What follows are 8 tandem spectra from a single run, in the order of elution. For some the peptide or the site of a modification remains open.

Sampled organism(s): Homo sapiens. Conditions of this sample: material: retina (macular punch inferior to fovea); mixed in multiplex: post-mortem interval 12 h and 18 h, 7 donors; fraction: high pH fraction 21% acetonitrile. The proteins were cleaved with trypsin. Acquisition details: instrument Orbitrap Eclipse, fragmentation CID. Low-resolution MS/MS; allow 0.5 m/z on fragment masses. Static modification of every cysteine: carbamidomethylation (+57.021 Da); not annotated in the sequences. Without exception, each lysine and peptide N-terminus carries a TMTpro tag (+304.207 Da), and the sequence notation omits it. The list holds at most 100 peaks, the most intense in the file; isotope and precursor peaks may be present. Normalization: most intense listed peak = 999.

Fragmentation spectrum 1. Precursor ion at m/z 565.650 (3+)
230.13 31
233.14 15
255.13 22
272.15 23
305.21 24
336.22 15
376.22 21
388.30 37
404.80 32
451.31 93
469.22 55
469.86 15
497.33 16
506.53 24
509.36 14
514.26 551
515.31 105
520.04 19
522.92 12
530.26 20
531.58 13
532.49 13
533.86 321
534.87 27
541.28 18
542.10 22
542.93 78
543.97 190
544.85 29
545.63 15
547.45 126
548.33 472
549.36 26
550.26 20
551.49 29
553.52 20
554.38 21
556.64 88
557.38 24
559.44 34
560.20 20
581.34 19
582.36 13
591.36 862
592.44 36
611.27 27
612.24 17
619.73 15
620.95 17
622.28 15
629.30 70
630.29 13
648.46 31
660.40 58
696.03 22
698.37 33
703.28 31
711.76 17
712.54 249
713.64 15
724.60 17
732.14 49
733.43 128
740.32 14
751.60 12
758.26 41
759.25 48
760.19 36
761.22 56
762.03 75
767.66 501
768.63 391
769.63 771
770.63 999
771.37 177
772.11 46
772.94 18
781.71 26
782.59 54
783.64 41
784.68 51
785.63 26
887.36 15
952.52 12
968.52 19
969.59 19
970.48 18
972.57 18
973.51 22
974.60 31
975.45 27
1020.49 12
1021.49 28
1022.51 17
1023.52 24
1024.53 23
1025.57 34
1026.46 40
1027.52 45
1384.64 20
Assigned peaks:
ion	m/z
y2	272.15
y5	514.26
y6	629.30
y7	758.26
y9^2	660.40
b1	376.22
b2^2	404.80
b4^2	533.86
b5^2	591.36
b7^2	648.46
b8^2	712.54
y2-NH3	255.13
y5 iso1	515.31
y6 iso1	630.29
Assignment: AKEEN(deam)GGQPR
Estimated confidence: 99%
Alternative assignments: none
Species: Homo sapiens

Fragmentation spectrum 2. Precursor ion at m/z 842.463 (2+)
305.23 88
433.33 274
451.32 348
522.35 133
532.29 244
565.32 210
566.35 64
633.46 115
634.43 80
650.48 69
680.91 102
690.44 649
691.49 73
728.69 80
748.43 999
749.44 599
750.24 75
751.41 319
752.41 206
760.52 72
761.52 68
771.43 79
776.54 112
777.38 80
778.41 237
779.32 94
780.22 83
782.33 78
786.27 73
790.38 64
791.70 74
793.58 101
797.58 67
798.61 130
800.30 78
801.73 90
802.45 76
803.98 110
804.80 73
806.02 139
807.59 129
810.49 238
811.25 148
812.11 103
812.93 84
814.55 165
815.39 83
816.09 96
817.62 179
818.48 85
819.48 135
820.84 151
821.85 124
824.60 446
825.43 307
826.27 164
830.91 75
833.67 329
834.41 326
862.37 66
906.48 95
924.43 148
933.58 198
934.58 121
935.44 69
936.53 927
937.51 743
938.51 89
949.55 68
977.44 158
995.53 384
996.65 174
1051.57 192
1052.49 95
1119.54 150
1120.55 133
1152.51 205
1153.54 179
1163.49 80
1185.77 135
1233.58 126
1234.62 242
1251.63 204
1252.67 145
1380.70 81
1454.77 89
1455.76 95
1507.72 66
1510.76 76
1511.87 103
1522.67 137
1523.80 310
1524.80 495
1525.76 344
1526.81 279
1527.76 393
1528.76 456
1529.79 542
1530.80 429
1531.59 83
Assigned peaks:
ion	m/z
y1	451.32
y2	565.32
y4	751.41
y6	936.53
y7	1051.57
y8	1152.51
y9	1251.63
b2	532.29
b3	633.46
b4	748.43
b6	933.58
b8	1119.54
b9	1233.58
y5-NH3	862.37
y9-NH3	1234.62
b1 or y1-H2O	433.33
precursor-H2O^2	833.67
precursor-NH3^2	834.41
y2 iso1	566.35
b4 iso1	749.44
b6 iso1	934.58
y7 iso1	1052.49
b8 iso1	1120.55
y8 iso1	1153.54
y9 iso1	1252.67
Assignment: QVTN(deam)GQGENK
Estimated confidence: 98%
Alternative assignments: none
Species: Homo sapiens

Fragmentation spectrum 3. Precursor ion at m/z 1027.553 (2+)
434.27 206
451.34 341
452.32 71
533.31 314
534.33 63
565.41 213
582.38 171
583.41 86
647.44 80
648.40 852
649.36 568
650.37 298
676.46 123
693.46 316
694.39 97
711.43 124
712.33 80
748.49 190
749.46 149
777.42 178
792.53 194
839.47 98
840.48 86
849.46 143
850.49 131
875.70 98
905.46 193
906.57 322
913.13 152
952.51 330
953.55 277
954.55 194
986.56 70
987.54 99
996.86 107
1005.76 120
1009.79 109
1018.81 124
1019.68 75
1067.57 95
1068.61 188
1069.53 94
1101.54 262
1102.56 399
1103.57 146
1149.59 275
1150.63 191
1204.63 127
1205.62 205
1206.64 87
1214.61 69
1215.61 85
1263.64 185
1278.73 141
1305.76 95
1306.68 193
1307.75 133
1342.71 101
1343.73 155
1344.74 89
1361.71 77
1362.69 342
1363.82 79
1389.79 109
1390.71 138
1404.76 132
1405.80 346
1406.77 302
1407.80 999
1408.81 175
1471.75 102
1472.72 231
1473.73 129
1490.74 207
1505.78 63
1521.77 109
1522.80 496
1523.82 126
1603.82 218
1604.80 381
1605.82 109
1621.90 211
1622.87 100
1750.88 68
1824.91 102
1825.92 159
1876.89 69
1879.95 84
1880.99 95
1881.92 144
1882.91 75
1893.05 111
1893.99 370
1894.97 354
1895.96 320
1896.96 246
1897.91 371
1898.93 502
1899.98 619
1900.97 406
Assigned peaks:
ion	m/z
y1	451.34
y2	582.38
y3	711.43
y4	839.47
y5	952.51
y6	1067.57
y7	1204.63
y8	1305.76
y9	1404.76
b5	748.49
b6	849.46
b7	986.56
b8	1101.54
b9	1214.61
b10	1342.71
b11	1471.75
y1-NH3	434.27
y2-NH3	565.41
y1 iso1	452.32
y2 iso1	583.41
Assignment: GTADVTHDLQEMK as its M+1 isotope
Estimated confidence: 99%
Alternative assignments: none
Species: Homo sapiens

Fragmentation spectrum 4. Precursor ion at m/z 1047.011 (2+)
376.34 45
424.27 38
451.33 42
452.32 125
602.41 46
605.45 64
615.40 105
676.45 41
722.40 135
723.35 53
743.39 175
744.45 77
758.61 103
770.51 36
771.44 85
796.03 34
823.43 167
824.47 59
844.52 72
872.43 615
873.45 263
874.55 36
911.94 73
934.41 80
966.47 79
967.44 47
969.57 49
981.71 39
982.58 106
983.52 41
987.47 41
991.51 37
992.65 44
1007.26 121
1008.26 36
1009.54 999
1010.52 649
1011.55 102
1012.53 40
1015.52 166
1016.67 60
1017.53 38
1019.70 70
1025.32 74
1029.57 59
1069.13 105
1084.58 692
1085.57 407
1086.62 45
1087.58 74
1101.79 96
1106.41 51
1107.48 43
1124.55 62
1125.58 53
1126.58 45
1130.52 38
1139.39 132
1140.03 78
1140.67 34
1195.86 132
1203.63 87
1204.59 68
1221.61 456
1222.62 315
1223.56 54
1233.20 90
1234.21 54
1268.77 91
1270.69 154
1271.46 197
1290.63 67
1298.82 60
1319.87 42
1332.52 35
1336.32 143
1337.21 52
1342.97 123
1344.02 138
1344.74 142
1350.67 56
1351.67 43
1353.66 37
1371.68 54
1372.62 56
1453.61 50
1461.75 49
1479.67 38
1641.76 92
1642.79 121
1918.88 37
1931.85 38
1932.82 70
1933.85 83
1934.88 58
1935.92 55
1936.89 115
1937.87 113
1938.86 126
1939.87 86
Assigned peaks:
ion	m/z
y3	451.33
y6	722.40
y7	823.43
y9	1009.54
y11	1221.61
y12	1350.67
y14	1641.76
b1	452.32
b2	615.40
b3	743.39
b4	872.43
b5	969.57
b6	1084.58
b8	1270.69
b9	1371.68
b12	1642.79
b14	1918.88
y8-H2O	934.41
y9-H2O	991.51
y11-H2O	1203.63
y13-NH3	1461.75
b9-H2O	1353.66
a1	424.27
a4	844.52
y6 iso1	723.35
b3 iso1	744.45
y7 iso1	824.47
b4 iso1	873.45
y9 iso1	1010.52
b6 iso1	1085.57
y11 iso1	1222.62
y12 iso1	1351.67
b9 iso1	1372.62
Assignment: FYQEPN(deam)GETPSSLYR
Estimated confidence: 99%
Alternative assignments: none
Species: Homo sapiens

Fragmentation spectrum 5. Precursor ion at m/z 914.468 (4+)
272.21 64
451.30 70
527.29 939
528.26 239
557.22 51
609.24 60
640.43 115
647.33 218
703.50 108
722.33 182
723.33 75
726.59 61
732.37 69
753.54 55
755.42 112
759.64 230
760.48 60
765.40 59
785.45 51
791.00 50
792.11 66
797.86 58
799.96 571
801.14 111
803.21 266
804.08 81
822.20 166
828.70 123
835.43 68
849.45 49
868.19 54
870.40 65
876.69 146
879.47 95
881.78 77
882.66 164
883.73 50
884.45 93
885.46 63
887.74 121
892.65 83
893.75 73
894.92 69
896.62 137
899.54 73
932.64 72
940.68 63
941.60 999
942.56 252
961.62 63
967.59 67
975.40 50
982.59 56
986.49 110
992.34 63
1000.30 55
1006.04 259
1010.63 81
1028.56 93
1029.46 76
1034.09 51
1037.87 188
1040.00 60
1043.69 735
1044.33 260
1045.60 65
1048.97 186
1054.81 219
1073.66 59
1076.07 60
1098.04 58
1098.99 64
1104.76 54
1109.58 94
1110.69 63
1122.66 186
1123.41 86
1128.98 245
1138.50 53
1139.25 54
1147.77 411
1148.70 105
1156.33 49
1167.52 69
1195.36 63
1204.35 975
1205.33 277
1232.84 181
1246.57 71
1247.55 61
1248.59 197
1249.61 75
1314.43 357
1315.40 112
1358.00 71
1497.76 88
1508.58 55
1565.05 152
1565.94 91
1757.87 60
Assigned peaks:
ion	m/z
y2	272.21
y5	527.29
y6	640.43
y7	755.42
y8	884.45
y9	941.60
y10	1028.56
y12	1248.59
y17^2	887.74
b4	732.37
b7	1109.58
b9^2	799.96
b10^2	828.70
b14^2	1054.81
b15^2	1098.04
b16^2	1147.77
b17^2	1204.35
b18^2	1232.84
b19^2	1314.43
b24^2	1565.05
y10-H2O	1010.63
y5 iso1	528.26
y8 iso1	885.46
y9 iso1	942.56
y10 iso1	1029.46
b7 iso1	1110.69
y12 iso1	1249.61
Assignment: VQAEN(deam)DFGKGPEPESVIGYSGEDLPSAPR
Estimated confidence: 80%
Alternative assignments: none

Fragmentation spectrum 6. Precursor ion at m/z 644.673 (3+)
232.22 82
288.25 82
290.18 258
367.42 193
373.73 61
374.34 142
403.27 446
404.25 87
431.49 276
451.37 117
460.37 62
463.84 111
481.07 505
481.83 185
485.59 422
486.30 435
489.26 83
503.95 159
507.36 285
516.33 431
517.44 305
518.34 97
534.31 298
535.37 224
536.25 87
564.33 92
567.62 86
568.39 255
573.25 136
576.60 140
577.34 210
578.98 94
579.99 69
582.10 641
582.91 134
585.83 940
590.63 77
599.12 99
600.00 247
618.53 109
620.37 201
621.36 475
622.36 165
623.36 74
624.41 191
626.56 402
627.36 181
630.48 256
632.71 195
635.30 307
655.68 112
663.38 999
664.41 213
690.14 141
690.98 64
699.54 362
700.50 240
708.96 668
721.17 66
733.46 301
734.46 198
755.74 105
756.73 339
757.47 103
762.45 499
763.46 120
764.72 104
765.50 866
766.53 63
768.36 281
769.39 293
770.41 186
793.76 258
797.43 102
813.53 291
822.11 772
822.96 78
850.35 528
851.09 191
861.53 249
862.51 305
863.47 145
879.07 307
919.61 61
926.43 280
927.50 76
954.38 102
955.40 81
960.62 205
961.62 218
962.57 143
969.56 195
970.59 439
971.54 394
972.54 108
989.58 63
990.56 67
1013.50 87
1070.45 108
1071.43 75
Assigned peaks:
ion	m/z
y2	290.18
y3	403.27
y4	516.33
y5	663.38
y6	762.45
y7	919.61
y7^2	460.37
y8^2	503.95
y9^2	568.39
b4	797.43
b5	926.43
b6	1013.50
b6^2	507.36
b7^2	585.83
b8^2	635.30
b9^2	708.96
b10^2	765.50
b11^2	822.11
y8-NH3	989.58
y3 iso1	404.25
y5 iso1	664.41
y6 iso1	763.46
b5 iso1	927.50
Assignment: FTDEESR(cit)VFLLDR
Estimated confidence: 90%
Alternative assignments: none
Species: Homo sapiens

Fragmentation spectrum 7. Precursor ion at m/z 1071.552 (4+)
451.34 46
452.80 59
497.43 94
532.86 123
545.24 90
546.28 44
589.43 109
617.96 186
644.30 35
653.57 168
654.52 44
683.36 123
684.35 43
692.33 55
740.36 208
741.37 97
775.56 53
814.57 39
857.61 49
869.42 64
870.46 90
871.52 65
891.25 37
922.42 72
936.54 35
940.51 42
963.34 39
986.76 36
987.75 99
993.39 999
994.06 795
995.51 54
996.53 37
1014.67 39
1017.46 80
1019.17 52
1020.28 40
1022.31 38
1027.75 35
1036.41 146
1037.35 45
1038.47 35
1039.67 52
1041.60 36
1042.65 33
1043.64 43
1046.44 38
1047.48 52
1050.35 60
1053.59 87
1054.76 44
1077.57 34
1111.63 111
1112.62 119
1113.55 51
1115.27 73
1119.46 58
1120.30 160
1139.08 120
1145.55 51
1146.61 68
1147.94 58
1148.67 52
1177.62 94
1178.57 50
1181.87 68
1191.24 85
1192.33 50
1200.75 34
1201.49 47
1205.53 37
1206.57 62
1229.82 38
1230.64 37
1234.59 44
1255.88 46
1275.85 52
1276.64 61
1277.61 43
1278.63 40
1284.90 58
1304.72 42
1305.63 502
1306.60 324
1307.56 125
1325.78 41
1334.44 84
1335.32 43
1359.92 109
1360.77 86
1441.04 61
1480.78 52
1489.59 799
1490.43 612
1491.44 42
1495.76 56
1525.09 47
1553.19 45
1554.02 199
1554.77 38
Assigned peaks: no ion series assigned
Assignment: not identified

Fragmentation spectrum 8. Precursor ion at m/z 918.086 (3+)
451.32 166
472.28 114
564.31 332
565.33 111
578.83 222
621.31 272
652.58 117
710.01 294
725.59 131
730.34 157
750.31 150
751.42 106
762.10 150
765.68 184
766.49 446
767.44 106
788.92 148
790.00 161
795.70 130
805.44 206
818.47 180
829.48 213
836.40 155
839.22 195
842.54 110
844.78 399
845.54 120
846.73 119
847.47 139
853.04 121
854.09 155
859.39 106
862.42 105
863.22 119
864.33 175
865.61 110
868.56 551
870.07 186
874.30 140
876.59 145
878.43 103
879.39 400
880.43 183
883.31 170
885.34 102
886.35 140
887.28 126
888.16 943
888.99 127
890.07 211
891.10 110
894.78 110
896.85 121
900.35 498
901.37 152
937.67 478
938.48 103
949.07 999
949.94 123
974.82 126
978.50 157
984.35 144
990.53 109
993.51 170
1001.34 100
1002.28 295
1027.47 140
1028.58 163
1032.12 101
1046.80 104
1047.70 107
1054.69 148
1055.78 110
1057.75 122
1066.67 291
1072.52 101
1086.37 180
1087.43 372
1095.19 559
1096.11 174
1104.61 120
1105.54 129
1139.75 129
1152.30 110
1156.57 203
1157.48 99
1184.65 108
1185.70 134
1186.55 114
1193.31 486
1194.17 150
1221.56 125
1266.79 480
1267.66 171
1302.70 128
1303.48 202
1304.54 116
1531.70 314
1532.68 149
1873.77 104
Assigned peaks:
ion	m/z
y5	564.31
y6	621.31
y7	750.31
y8	879.39
y9	978.50
y11	1221.56
b5	864.33
b6	1027.47
b7	1156.57
b10	1531.70
b10^2	766.49
b12^2	888.16
b13	1873.77
b13^2	937.67
b15^2	1066.67
b16^2	1095.19
b18^2	1193.31
b19^2	1266.79
a5	836.40
y5 iso1	565.33
y8 iso1	880.43
b7 iso1	1157.48
b10 iso1	1532.68
Assignment: SGWDNYEFDINEVEEGPVFAM
Estimated confidence: 90%
Alternative assignments: none
Species: Homo sapiens